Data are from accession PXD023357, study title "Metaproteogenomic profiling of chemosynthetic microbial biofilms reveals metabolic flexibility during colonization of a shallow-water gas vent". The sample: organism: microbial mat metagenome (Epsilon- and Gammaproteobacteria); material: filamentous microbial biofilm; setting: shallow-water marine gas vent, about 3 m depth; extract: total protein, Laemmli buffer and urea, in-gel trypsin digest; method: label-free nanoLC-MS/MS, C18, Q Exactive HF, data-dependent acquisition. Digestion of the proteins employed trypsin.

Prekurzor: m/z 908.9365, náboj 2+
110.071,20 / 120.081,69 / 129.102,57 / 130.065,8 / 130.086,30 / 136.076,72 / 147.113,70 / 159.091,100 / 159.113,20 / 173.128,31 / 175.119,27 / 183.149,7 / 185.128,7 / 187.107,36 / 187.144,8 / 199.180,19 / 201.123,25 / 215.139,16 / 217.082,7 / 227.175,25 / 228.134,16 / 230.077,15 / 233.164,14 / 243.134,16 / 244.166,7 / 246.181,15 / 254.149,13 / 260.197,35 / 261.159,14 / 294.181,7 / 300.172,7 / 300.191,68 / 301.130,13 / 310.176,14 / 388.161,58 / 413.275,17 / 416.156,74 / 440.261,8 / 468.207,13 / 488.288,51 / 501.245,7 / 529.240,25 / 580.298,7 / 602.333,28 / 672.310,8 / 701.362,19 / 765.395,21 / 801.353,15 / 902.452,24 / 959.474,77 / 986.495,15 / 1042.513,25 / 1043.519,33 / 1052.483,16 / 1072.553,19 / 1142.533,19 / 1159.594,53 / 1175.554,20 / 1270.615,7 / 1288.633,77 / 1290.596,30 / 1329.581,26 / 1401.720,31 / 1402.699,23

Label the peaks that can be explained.
y1 +K 147.113, y2 +I 260.197, y4 +PM 488.288, y5 +N 602.333, y6 +Y 765.395, y7 +H 902.452, y8 +G 959.474, y9 +I 1072.553, y10 +S 1159.594, y10 2+ 580.298, y11 +E 1288.633, y12 +I 1401.720, y12 2+ 701.362, b3 +DGG 230.077, b4 +W 416.156, b5 +I 529.240, b10 1052.483, b12 +YN 1329.581, y1-H2O 129.102, y1-NH3 130.086, y11-H2O 1270.615, a4 388.161, a5 501.245, int(SI-CO) 173.128, int(SI) 201.123, int(IE-CO) 215.139, int(ES) 217.082, int(IE) 243.134, int(WI) 300.172, int(HY) 301.130, imm(H) 110.071, imm(Y) 136.076, imm(W) 159.091

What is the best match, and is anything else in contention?
DGGWIESIGHYNPMIK
Est. probability: 99%

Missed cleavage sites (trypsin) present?
None present.

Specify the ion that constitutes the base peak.
mz=159.091; ion=imm(W); description=the immonium ion of tryptophan

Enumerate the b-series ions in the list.
b3, b4, b5, b10 and b12.